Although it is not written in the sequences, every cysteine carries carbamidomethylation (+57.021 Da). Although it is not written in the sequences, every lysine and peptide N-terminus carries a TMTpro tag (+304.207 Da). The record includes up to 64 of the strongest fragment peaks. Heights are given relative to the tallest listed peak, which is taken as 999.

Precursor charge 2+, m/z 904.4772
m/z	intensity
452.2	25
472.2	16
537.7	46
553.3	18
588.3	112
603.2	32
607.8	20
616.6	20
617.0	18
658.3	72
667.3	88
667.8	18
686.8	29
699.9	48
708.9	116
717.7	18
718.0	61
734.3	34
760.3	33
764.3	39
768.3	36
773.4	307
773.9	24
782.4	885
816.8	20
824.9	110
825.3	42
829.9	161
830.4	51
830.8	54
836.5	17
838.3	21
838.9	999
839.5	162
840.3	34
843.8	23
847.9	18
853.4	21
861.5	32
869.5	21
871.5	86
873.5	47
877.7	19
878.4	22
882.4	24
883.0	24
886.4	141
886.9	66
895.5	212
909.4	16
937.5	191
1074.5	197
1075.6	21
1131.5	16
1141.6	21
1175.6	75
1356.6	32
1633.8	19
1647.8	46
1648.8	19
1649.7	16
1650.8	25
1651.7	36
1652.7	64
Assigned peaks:
* 838.9 = b_14^2
* 782.4 = b_13^2
* 773.4 = b_13-H2O^2
* 895.5 = precursor-H2O^2
* 1074.5 = b_8
* 937.5 = b_7
* 829.9 = b_14-H2O^2
* 708.9 = b_12-H2O^2
* 588.3 = b_9^2
* 667.3 = b_3
* 871.5 = y_8
* 1175.6 = b_9
* 764.3 = b_5-NH3
* 734.3 = y_7
* 1356.6 = y_14
* 452.2 = b_1
* 1075.6 = b_8 M+1
* 838.3 = b_6
* 853.4 = y_8-H2O
* 1141.6 = y_12
* 553.3 = b_2
Top hit: FTNGGGVHTGTTEIL
Reliability: very high, 99%
PTMs: only the fixed ones
Molecular formula: C73[13C]7H127N19[15N]2O26
Mass error: -2.1 ppm
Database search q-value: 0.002
Organism: Streptomyces formicae
Observed mass: 1806.940 Da
Peptide ends: one end was not made by the enzyme
Residues the ladder does not order: G10-E13

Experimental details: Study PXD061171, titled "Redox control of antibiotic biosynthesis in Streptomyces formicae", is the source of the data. Biological source: Streptomyces formicae. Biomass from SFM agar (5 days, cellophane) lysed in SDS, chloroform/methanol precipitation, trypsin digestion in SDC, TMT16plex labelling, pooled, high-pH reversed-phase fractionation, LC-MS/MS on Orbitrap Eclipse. Experimental condition: material: whole-cell biomass; medium: SFM agar; time: 5 days growth. Proteolysis was carried out with trypsin. Mass spectrometer Orbitrap Eclipse, fragmentation CID. MS2 resolution: low (0.5 m/z tolerance).